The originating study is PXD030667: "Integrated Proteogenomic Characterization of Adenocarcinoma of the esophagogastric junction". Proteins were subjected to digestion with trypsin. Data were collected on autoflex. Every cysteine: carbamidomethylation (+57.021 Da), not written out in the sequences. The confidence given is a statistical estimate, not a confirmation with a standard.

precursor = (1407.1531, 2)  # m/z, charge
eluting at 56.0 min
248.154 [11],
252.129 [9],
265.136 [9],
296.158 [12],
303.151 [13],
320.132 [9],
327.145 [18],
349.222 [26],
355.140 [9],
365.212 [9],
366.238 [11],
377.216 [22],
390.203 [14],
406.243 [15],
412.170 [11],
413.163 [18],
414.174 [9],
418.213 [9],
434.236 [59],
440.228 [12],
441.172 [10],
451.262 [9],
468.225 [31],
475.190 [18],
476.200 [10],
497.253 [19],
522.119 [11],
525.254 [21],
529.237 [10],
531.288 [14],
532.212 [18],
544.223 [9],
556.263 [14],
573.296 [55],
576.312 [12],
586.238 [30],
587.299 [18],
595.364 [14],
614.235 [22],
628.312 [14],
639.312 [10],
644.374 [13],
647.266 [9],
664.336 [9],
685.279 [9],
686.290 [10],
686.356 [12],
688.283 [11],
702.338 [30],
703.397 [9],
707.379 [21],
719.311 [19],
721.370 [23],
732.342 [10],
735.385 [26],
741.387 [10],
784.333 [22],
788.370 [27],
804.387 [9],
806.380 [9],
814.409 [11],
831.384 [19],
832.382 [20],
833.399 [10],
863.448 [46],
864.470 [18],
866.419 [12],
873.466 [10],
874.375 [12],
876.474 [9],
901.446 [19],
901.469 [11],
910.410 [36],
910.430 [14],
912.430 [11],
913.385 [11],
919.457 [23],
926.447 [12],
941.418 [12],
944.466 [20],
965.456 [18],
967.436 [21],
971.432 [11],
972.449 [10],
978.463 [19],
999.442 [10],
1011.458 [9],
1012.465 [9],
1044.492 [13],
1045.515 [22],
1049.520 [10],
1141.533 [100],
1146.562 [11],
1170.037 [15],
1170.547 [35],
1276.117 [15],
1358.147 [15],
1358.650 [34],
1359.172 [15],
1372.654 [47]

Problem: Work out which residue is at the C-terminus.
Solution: Arginine, R.

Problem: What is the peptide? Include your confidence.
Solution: PS[+79.9663]PLGPPCLPVMDPETTLEEPETAR (very strong, 99%)

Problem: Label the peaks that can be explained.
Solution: 573.296 is y5 | 702.338 is y6 | 831.384 is y7 | 944.466 is y8 | 1045.515 is y9 | 1146.562 is y10 | 1372.654 is y12 | 1044.492 is y18^2 | 1141.533 is y20^2 | 1170.037 is y21^2 | 475.190 is b4 | 532.212 is b5 | 999.442 is b9 | 556.263 is y5-NH3 | 926.447 is y8-H2O | 377.216 is b4-H3PO4 | 434.236 is b5-H3PO4 | 531.288 is b6-H3PO4 | 788.370 is b8-H3PO4 | 901.469 is b9-H3PO4 | 971.432 is a9 | 1358.147 is precursor-H3PO4^2 | 355.140 is internal PPC | 468.225 is internal PPCL | 832.382 is y7 isotope | 1170.547 is y21^2 isotope | 1358.650 is precursor-H3PO4^2 isotope

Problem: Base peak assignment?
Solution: Identity of m/z 1141.533: y20^2 - the last 20 residues (PPCLPVMDPETTLEEPETAR), charge 2+.

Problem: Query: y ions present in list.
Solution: y5, y6, y7, y8, y9, y10, y12, y18, y20 and y21.